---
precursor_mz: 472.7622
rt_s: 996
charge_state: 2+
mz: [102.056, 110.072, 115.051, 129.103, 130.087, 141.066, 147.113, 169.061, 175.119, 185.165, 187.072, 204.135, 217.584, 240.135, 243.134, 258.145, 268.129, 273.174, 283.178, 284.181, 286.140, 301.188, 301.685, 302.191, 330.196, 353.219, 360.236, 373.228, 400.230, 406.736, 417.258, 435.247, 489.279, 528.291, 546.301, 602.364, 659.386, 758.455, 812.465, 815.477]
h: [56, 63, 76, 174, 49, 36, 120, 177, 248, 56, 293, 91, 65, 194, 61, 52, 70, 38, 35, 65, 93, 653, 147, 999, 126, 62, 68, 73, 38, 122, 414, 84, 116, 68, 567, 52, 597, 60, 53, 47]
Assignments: y1 +R 175.12 | y2 +K[GG] 417.26 | y3 +E 546.30 | y4 +L 659.39 | y4 2+ 330.20 | y5 +V 758.46 | y6 +G 815.48 | b2 +EG 187.07 | b3 +V 286.14 | y2-NH3 400.23 | y3-H2O 528.29 | b2-H2O 169.06 | b3-H2O 268.13 | a1 102.06 | a3 258.15 | internal LE 243.13
Proposed sequence: EGVLEK[GG]R, 99%
Calculated monoisotopic mass: 943.5087 Da
Mass error: +1.2 ppm
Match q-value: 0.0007
Neutral mass: 943.510 Da
Residues whose order the peaks leave open: none

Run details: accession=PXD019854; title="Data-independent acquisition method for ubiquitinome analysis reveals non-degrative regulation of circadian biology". The sample comes from Homo sapiens. Sample details: strain: U2OS; material: cells; treatment: MG132 (proteasome inhibitor); dose: 10 µM; time: 4 h; medium: DMEM with 10% fetal bovine serum; extract: diGly (K-ε-GG) antibody enrichment; fraction: pool P2. The sample was digested using trypsin. Mass spectrometer Q Exactive, fragmentation HCD.